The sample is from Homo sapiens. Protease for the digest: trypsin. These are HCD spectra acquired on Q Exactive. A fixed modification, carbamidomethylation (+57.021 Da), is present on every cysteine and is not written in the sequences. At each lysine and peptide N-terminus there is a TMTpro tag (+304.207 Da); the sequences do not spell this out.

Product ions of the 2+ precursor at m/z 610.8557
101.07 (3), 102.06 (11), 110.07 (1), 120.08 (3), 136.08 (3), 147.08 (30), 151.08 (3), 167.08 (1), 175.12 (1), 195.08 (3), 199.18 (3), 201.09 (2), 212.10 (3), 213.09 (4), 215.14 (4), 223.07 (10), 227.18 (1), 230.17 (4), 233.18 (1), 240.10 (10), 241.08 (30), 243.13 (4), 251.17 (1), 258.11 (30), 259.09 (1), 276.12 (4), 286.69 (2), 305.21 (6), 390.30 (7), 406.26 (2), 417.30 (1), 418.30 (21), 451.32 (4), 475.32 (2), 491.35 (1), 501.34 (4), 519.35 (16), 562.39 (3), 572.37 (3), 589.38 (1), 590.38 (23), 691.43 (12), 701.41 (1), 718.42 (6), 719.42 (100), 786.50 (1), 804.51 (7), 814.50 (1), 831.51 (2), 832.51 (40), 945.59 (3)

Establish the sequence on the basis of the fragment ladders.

Converting the precursor at m/z 610.8557 (2+) to neutral mass gives 1219.697 Da.

b series, reading in from the N-terminus, initial value a proton (1.007):
b1 418.30: +417.29 = L/I with the terminal +304.21
b2 519.35: +101.05 = T
b3 590.38: +71.03 = A
b4 719.42: +129.04 = E
b5 832.51: +113.09 = L/I
b6 945.59: +113.08 = L/I
Last b ion to MH+ minus water: 257.10 = possibly A + W, or E + Q (order not shown)

Reading, N- to C-terminus: LTAELL<257.10> (unresolved stretches are given as masses). L stands for leucine or isoleucine, which have the same mass.

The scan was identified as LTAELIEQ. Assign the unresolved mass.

257.10: EQ, 257.101 by calculation
Total: 1219.698 Da calculated, 1219.697 Da from the precursor.

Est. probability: 99%
Identified fragments:
b(4): 719.42
b(5): 832.51
y(2)-18: 258.11
y(1): 147.08
b(3): 590.38
b(1): 418.30
b(2): 519.35
a(4): 691.43
imm E: 102.06
a(5): 804.51
a(1): 390.30
cleaved tag: 305.21
b(2)-18: 501.34
y(2): 276.12
internal EL-28: 215.14
internal EL: 243.13
b(3)-18: 572.37
imm Q: 101.07
a(3): 562.39
b(6): 945.59
internal LI-28: 199.18
internal AE: 201.09
internal LI: 227.18
b(4)-18: 701.41
a(2): 491.35
b(5)-18: 814.50
y(2)-17: 259.09